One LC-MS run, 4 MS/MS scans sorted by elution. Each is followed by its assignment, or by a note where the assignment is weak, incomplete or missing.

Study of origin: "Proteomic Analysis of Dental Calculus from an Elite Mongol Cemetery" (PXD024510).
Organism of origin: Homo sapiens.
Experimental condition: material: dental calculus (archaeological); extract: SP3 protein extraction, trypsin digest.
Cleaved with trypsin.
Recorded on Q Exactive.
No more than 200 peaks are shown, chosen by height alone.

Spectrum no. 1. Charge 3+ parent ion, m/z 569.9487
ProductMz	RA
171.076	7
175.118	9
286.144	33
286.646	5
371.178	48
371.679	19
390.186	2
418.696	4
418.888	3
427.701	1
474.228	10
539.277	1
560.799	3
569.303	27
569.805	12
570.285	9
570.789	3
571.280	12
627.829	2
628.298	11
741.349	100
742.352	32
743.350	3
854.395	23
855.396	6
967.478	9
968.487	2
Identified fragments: y1 (175.12), y4 (474.23), y5^2+ (286.14), y6 (628.30), b10 (854.40), b10^2+ (427.70), b9-18^2+ (390.19), b10-18^2+ (418.70), y5^2+ M+1 (286.65), b10 M+1 (855.40)
Ranking:
#1 GARGEP(+15.99)GGVGP(+15.99)IGPP(+15.99)GER | 35%
Precursor neutral mass: 1706.824 Da

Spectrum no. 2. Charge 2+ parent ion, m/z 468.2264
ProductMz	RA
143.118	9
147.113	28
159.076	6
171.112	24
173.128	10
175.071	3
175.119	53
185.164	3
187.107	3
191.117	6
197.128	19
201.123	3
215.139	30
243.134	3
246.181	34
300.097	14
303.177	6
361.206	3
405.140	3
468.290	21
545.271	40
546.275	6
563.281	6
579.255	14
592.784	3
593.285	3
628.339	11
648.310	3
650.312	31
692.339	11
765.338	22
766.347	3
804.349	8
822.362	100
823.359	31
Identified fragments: y1 (147.11), y2 (246.18), y3 (361.21), y4 (563.28), y5 (650.31), y6 (765.34), y7 (822.36), b2 (171.11), y4-18 (545.27), y7-18 (804.35), a2 (143.12), internal DSW(+15.99) (405.14), y4-18 M+1 (546.28), y6 M+1 (766.35), y7 M+1 (823.36)
Ranking:
#1 LGDSW(+15.99)DVK | 90%
Formula: C41H62N10O15; Precursor mass error: -1.5 ppm; Protein's organism: Homo sapiens; Precursor neutral mass: 934.438 Da; Stretches of unproven order: none

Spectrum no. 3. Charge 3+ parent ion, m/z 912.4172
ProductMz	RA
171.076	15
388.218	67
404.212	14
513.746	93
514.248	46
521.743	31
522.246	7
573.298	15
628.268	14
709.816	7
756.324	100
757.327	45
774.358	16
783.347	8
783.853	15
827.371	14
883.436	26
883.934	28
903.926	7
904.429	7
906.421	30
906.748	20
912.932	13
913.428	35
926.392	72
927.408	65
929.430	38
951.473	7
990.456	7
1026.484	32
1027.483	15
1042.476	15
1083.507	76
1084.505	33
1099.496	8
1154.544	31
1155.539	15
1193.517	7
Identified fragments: y4 (388.22), y6 (573.30), y10 (929.43), y11 (1026.48), y11^2+ (513.75), y12 (1083.51), y13 (1154.54), y22^2+ (990.46), b8 (756.32), b10 (926.39), b13 (1193.52), internal P(+15.99)G (171.08), internal P(+15.99)GDRGE (628.27), y11^2+ M+1 (514.25), b8 M+1 (757.33), y11 M+1 (1027.48), y12 M+1 (1084.51), y13 M+1 (1155.54)
Ranking:
#1 GAP(+15.99)GDRGEP(+15.99)GPP(+15.99)GP(+15.99)AGFAGPP(+15.99)GADGQP(+15.99)GAK | 25%
#2 GAP(+15.99)GDRGEP(+15.99)GPP(+15.99)GPAGFAGP(+15.99)P(+15.99)GADGQP(+15.99)GAK | 10%
The doubt is over which residue is modified.
Precursor neutral mass: 2734.230 Da

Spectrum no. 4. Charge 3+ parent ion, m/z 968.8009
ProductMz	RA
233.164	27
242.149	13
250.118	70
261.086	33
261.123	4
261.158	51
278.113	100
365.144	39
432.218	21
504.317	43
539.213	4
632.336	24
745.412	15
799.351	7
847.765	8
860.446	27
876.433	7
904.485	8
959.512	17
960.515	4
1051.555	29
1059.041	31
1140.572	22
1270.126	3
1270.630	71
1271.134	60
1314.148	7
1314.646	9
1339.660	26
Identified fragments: y2 (261.16), y4 (432.22), y6 (632.34), y7 (745.41), y8 (860.45), y9 (959.51), y19^2+ (1059.04), y20^2+ (1140.57), y22^2+ (1270.63), y23^2+ (1314.15), y23^3+ (876.43), b2 (278.11), b3 (365.14), b2-17 (261.09), a2 (250.12), internal PY (261.12), internal PYYN(+0.98) (539.21), y9 M+1 (960.52), y22^2+ M+1 (1271.13), y23^2+ M+1 (1314.65)
Ranking:
#1 NYSPYYN(+0.98)TIDDLKDQ(+0.98)IVDLTVGNNK | 80%
Precursor neutral mass: 2903.381 Da